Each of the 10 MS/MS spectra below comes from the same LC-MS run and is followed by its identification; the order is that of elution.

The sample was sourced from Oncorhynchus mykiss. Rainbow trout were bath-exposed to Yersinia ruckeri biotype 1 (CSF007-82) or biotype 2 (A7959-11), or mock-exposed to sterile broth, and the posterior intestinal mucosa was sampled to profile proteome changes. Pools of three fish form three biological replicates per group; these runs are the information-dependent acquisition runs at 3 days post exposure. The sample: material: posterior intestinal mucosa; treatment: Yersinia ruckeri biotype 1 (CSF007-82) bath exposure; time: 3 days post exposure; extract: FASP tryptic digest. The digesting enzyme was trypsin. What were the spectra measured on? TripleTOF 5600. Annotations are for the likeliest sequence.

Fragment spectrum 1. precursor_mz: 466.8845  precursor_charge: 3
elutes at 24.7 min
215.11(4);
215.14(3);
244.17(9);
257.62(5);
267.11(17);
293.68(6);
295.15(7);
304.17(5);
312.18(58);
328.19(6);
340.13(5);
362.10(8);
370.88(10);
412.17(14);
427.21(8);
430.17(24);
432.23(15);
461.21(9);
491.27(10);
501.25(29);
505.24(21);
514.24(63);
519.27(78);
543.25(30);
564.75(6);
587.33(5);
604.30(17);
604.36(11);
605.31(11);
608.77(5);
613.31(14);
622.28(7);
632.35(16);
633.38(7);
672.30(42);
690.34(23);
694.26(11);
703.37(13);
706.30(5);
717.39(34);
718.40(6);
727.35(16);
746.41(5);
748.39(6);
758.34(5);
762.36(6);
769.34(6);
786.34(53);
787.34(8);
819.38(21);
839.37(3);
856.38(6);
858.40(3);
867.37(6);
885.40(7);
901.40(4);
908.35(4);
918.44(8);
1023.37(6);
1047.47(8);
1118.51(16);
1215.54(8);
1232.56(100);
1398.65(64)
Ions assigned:
- y2 +HR, 312.18
- y3 +D, 427.21
- y4 +S, 514.24
- y4^2, 257.62
- y5 +V, 613.31
- y6 +N, 727.35
- y7 +E, 856.38
- b2 +HE, 267.11
- b3 +Y, 430.17
- b4 +I, 543.25
- b5 +E, 672.30
- b6 +N, 786.34
- b7 +V, 885.40
- y2-NH3, 295.15
- y7-NH3, 839.37
- y10-H2O^2, 622.28
- b3-H2O, 412.17
- precursor-NH3^3, 461.21
- precursor, 1398.65
Best candidate: HEYIENVSDHR (0.99)
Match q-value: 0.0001; Residues whose order the peaks leave open: H1-E2, H10-R11

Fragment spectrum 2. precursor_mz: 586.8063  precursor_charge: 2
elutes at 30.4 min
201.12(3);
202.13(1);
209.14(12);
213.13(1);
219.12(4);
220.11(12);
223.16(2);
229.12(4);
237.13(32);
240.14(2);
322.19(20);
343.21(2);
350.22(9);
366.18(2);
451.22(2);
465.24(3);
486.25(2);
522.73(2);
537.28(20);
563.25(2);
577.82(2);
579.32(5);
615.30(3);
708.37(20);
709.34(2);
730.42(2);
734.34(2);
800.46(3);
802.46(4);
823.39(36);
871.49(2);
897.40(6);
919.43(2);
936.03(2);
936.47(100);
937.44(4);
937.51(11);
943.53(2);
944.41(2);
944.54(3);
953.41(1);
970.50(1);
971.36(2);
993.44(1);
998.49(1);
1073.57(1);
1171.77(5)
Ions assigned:
- y2 +FR, 322.19
- y3 +E, 451.22
- y4 +K, 579.32
- y5 +E, 708.37
- y6 +D, 823.39
- y7 +L, 936.47
- y8^2 +H, 537.28
- b2 +VH, 237.13
- b3 +L, 350.22
- b4 +D, 465.24
- b8, 998.49
- b2-H2O, 219.12
- a2, 209.14
- a8, 970.50
- internal HLD, 366.18
Best candidate: VHLDEKEFR (0.99)
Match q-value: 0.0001; Residues whose order the peaks leave open: none

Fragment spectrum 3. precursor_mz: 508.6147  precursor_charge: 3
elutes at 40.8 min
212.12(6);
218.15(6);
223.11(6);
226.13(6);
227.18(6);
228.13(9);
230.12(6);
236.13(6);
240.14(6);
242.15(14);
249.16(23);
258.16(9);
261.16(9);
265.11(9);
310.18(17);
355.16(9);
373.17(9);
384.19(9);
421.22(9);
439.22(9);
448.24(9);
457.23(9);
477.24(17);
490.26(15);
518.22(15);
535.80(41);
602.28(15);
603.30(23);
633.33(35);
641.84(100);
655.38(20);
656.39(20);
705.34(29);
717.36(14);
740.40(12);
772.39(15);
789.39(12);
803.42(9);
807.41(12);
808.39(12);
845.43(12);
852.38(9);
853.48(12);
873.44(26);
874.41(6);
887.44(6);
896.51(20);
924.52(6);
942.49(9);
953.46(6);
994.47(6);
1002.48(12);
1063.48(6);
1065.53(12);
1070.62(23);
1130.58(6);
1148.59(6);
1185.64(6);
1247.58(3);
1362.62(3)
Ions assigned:
- y2 +AK, 218.15
- y10, 1070.62
- y10^2, 535.80
- y11 +D, 1185.64
- y12^2 +P, 641.84
- b2 +LQ, 242.15
- y12-NH3^2, 633.33
- internal GGI, 228.13
Best candidate: LQPDPQRFPGGIAK (0.90)
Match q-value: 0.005; Residues whose order the peaks leave open: L1-Q2, P5-I12, A13-K14

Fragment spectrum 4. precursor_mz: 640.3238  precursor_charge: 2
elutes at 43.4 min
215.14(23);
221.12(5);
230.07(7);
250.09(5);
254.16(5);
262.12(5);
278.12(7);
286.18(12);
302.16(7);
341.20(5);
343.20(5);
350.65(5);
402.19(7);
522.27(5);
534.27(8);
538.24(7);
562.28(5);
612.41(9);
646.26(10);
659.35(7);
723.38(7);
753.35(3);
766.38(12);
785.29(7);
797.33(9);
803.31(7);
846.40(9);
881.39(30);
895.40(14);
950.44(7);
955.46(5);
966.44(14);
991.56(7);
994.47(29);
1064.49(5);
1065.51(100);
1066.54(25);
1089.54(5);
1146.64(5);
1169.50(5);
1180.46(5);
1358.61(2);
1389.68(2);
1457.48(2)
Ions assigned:
- y6, 766.38
- y7 +D, 881.39
- y8 +L, 994.47
- y9 +A, 1065.51
- b2 +TI, 215.14
- b3 +A, 286.18
- internal DN, 230.07
Best candidate: TIALDNNYEVK (0.90)
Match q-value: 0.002; Residues whose order the peaks leave open: T1-I2, N6-K11

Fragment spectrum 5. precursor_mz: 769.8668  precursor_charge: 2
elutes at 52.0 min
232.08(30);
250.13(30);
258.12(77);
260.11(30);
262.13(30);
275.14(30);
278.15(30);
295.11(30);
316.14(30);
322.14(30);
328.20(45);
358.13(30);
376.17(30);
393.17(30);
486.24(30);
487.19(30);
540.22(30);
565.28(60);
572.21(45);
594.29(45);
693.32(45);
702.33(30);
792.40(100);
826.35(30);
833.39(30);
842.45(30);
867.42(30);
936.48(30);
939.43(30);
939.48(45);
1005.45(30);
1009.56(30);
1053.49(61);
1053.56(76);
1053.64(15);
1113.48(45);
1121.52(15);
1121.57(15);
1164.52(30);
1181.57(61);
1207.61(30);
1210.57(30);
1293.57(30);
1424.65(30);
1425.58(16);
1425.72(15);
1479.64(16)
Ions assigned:
- y4, 565.28
- y5 +Q, 693.32
- y6 +V, 792.40
- y7 +F, 939.48
- y8 +N, 1053.49
- y9 +Q, 1181.57
- b9, 1121.52
- y10-NH3, 1293.57
Best candidate: IDEQNFVQFQDR (0.99)
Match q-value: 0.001; Residues whose order the peaks leave open: I1-E3, Q10-R12

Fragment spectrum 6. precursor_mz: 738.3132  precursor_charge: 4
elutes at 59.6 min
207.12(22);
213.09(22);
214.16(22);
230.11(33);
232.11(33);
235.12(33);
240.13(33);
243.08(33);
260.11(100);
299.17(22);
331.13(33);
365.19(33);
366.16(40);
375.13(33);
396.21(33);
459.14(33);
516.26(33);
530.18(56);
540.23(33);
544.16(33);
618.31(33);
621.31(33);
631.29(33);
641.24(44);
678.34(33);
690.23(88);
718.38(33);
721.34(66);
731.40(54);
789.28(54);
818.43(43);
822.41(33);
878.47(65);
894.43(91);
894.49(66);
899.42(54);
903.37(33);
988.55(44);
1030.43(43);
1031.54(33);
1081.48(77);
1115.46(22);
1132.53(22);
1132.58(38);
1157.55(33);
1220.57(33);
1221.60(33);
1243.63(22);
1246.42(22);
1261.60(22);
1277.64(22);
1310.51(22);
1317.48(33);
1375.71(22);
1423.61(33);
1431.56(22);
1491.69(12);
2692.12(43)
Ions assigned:
- y5, 618.31
- y6 +L, 731.40
- y8^2 +HY, 516.26
- y9 +T, 1132.58
- y10 +E, 1261.60
- y10^2, 631.29
- y17^2, 1081.48
- y17^3, 721.34
- b2 +VC(cam), 260.11
- b7, 789.28
- a2, 232.11
- internal PHM, 366.16
- internal HMC(cam)D, 544.16
Best candidate: VC(cam)ADNNDPHMC(cam)DFIETHYLDEQVK (0.90)
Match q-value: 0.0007; Residues whose order the peaks leave open: V1-C2, A3-D7, P8-I14, H17-Y18, D20-K24

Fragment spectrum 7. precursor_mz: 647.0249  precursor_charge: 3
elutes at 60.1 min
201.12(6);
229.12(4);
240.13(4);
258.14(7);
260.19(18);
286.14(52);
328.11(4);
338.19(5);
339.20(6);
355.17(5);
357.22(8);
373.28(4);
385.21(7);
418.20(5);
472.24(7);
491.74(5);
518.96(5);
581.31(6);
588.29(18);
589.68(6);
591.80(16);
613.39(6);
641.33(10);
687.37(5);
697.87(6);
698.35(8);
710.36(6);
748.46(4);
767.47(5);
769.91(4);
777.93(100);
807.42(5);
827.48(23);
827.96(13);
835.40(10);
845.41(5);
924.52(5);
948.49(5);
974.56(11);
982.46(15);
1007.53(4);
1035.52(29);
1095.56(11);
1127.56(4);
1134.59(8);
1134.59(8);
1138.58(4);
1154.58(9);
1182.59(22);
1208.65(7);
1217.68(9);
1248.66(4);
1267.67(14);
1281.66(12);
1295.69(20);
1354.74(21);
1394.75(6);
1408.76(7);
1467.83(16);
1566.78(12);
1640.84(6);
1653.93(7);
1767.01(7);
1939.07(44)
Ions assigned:
- y2 +LK, 260.19
- y3 +I, 373.28
- y6 +VEF, 748.46
- y8 +PE, 974.56
- y10 +SR, 1217.68
- y11 +H, 1354.74
- y12 +I, 1467.83
- y13^2 +S, 777.93
- y14 +V, 1653.93
- y14^2, 827.48
- y15 +L, 1767.01
- y15^3, 589.68
- b3 +GDL, 286.14
- b4 +V, 385.21
- b5 +S, 472.24
- b13^2, 710.36
- b14 +F, 1566.78
- b9-NH3, 948.49
- a3, 258.14
- precursor, 1939.07
- internal SI, 201.12
- internal DL, 229.12
Best candidate: GDLVSIHSRPEVEFILK (0.99)
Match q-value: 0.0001; Residues whose order the peaks leave open: G1-D2, S8-R9, P10-E11, V12-E13, L16-K17

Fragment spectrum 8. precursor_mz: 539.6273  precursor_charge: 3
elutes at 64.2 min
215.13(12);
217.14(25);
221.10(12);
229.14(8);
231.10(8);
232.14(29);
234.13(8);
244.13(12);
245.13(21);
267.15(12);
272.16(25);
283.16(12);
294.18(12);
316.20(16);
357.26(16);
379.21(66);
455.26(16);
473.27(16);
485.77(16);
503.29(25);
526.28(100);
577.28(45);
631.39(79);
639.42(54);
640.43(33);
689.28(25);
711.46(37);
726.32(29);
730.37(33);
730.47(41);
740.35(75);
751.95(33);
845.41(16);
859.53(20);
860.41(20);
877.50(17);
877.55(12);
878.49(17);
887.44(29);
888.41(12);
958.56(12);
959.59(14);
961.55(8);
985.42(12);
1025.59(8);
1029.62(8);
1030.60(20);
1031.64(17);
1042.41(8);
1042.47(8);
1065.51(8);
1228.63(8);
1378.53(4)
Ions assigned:
- y5, 631.39
- y5^2, 316.20
- y6 +V, 730.47
- b4, 577.28
- b5 +Y, 740.35
- b6 +F, 887.44
- y7-H2O, 859.53
Best candidate: SRFWYFVSQLRK (0.90)
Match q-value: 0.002; Residues whose order the peaks leave open: S1-W4, S8-K12

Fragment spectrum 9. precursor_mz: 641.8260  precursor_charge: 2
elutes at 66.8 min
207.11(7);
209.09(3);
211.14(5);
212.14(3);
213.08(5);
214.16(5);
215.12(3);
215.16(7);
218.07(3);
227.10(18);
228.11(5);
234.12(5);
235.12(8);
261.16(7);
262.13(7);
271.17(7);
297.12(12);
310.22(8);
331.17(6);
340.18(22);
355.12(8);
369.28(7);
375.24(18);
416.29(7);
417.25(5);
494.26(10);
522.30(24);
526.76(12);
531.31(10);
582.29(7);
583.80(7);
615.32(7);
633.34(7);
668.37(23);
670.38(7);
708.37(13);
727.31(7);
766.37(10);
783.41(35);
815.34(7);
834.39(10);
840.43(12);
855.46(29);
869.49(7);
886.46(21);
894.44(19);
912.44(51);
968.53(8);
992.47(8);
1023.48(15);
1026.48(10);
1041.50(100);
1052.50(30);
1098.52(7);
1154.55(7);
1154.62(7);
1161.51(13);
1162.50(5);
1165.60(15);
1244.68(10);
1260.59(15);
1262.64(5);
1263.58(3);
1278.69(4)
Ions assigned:
- y3 +SLR, 375.24
- y4 +F, 522.30
- y6 +NF, 783.41
- y7 +E, 912.44
- y8 +E, 1041.50
- y2-NH3, 271.17
- y7-H2O, 894.44
- y8-H2O, 1023.48
- a3, 214.16
Best candidate: GAIEENFFSLR (0.99)
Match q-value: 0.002; Residues whose order the peaks leave open: G1-I3, N6-F7, S9-R11

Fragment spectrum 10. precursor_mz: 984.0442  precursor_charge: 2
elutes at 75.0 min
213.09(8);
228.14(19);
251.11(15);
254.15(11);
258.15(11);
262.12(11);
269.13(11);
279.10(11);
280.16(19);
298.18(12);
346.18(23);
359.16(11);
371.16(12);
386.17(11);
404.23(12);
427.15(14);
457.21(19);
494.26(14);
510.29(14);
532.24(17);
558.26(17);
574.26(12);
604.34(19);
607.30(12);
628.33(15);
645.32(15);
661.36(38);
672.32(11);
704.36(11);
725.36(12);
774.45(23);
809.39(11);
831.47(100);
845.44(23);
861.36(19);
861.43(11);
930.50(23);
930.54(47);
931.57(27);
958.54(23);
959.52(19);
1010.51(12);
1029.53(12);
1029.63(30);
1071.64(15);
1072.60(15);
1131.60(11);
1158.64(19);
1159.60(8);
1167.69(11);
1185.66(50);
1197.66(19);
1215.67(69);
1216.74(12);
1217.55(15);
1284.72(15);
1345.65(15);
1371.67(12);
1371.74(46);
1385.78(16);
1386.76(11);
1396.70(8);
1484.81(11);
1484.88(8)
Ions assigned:
- y3 +NGR, 346.18
- y6 +LAD, 645.32
- y8 +TV, 845.44
- y9 +I, 958.54
- y11 +NL, 1185.66
- y12 +V, 1284.72
- y13 +S, 1371.74
Best candidate: ANLSPISVNLITVLADNGR (0.90)
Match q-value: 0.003; Residues whose order the peaks leave open: A1-I6, N9-L10, T12-V13, L14-D16, N17-R19